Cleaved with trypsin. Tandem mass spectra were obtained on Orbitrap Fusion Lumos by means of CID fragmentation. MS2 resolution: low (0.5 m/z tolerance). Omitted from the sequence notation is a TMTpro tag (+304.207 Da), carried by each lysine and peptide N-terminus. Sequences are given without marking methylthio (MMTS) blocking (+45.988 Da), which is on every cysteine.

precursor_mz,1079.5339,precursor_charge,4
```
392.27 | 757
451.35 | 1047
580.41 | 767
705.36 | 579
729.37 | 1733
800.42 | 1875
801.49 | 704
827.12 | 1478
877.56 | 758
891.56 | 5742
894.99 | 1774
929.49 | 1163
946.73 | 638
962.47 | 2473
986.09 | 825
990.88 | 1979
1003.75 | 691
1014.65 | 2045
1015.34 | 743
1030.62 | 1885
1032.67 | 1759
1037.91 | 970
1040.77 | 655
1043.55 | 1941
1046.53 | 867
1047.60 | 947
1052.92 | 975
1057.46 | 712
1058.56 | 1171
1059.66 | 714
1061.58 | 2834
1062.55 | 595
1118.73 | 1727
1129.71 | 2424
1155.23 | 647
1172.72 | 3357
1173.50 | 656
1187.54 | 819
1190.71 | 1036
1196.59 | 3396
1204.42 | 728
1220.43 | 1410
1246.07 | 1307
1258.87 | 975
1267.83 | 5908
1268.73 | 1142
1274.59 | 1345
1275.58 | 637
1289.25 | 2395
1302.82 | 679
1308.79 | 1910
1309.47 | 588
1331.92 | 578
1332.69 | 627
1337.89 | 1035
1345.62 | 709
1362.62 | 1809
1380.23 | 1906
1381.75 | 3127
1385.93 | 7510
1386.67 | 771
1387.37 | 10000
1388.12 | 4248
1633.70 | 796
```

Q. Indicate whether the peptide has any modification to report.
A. No.

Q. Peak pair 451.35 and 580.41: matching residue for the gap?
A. Subtraction gives 129.06, which matches the residue mass of glutamate (E) (129.04).

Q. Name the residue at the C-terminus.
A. Lysine (K).

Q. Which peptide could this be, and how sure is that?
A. SPSEAADEEKEPQKNESSNASEEEACEK
Match probability: 99%

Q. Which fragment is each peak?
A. [(392.27, "b1"), (451.35, "y1"), (580.41, "y2"), (705.36, "b4"), (729.37, "y3"), (800.42, "y4"), (801.49, "y4 isotope"), (827.12, "b10++"), (891.56, "b11++"), (894.99, "b16+++"), (929.49, "y5"), (962.47, "b7"), (990.88, "b19+++"), (1014.65, "b20+++"), (1032.67, "y19+++"), (1043.55, "b21+++"), (1058.56, "y6"), (1059.66, "y6 isotope"), (1118.73, "y21+++"), (1129.71, "b23+++"), (1155.23, "y15++"), (1172.72, "b24+++"), (1187.54, "y7"), (1196.59, "b25+++"), (1204.42, "y24+++"), (1220.43, "b9 or b14++"), (1246.07, "b26+++"), (1267.83, "y17++"), (1274.59, "y8"), (1275.58, "y8 isotope"), (1289.25, "b27+++"), (1308.79, "y27+++"), (1345.62, "y9"), (1633.70, "y12")]

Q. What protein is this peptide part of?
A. Isoform 2 of Ran-binding protein 3 (RANBP3, Q9H6Z4-2), residues 219 to 246.

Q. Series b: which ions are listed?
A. b1, b4, b7, b10, b11, b16, b19, b20, b21, b23, b24, b25, b26 and b27.

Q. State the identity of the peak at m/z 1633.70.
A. The peak at m/z 1633.70 belongs to y12, i.e. the last 12 residues (SSNASEEEACEK), charge 1+.

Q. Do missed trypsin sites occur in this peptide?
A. 2, on the C-terminal side of K10 and K14.